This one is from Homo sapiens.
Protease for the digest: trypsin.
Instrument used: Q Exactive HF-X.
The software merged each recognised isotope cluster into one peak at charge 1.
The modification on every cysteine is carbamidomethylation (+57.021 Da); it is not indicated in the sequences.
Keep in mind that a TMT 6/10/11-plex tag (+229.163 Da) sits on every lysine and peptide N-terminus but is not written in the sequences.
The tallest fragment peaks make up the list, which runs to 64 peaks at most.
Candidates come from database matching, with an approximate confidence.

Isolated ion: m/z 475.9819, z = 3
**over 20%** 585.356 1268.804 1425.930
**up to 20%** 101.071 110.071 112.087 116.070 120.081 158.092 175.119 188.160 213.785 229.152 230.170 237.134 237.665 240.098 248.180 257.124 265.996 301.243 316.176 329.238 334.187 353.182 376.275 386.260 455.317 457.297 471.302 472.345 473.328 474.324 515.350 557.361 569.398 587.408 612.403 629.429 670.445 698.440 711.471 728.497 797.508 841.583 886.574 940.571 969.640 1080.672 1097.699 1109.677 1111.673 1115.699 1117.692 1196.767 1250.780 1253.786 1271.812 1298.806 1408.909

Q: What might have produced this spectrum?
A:
  VQQLVPKR, almost certain

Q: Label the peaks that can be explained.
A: 1425.930 [prec]; 585.356 [b_3]; 612.403 [y_3-NH3]; 230.170 [cleaved tag]; 175.119 [y_1]; 698.440 [b_4]; 1097.699 [y_7]; 629.429 [y_3]; 457.297 [b_2]; 329.238 [b_1]; 797.508 [b_5]; 101.071 [immonium Q]; 301.243 [a_1]; 728.497 [y_4]; 841.583 [y_5]; 969.640 [y_6]; 1080.672 [y_7-NH3]; 670.445 [a_4]; 557.361 [a_3]; 711.471 [y_4-NH3]; 112.087 [immonium R-NH3]; 515.350 [y_2-NH3]; 158.092 [y_1-NH3]